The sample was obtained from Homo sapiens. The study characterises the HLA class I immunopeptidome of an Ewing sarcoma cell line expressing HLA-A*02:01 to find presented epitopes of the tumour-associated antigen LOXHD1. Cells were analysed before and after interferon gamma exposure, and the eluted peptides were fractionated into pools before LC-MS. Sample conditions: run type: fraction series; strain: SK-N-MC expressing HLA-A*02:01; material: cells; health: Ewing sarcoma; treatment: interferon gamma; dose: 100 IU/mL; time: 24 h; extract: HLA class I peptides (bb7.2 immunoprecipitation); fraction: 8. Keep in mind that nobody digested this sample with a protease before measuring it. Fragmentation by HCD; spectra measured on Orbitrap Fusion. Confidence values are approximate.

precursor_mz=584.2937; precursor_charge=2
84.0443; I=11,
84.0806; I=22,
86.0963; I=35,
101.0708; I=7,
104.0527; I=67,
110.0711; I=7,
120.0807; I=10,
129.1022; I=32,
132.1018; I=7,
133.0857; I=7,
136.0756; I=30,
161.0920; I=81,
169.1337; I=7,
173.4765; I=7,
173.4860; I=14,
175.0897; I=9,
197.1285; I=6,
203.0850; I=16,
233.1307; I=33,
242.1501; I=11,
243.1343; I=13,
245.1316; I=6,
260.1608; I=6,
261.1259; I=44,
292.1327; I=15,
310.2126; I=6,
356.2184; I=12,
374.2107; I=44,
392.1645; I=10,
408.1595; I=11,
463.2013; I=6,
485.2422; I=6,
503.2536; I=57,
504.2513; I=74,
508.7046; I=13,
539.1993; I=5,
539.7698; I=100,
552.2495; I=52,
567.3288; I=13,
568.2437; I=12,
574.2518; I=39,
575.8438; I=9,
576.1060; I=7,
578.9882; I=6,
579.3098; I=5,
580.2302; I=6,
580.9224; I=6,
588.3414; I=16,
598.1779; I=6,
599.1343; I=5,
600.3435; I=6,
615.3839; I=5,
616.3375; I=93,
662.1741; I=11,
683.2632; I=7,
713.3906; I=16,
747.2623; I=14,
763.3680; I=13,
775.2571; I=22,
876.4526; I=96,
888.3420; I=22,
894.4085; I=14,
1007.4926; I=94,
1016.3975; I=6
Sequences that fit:
* M(ox)LLEIPYMAA, probability 0.99
Calculated mass: 1166.5716 Da
Matched intensity: 60%
Cleavages seen: 7 of 9
Neutral mass: 1166.573 Da
Order not fixed by the main ion series: M1-L2
Peaks accounted for: 161.0920 [y(2) +AA]; 292.1327 [y(3) +M]; 552.2495 [y(5) +PY]; 261.1259 [b(2) +M(ox)L]; 374.2107 [b(3) +L]; 503.2536 [b(4) +E]; 616.3375 [b(5) +I]; 713.3906 [b(6) +P]; 876.4526 [b(7) +Y]; 1007.4926 [b(8) +M]; 197.1285 [b(2)-CH4SO]; 310.2126 [b(3)-CH4SO]; 485.2422 [b(4)-H2O]; 233.1307 [a(2)]; 588.3414 [a(5)]; 175.0897 [int MA-CO]; 203.0850 [int MA]; 243.1343 [int LE]; 356.2184 [int LLE]; 392.1645 [int PYM]; 463.2013 [int PYMA]; 84.0443 [imm. E-H2O]; 86.0963 [imm. L/I]; 104.0527 [imm. M]; 136.0756 [imm. Y]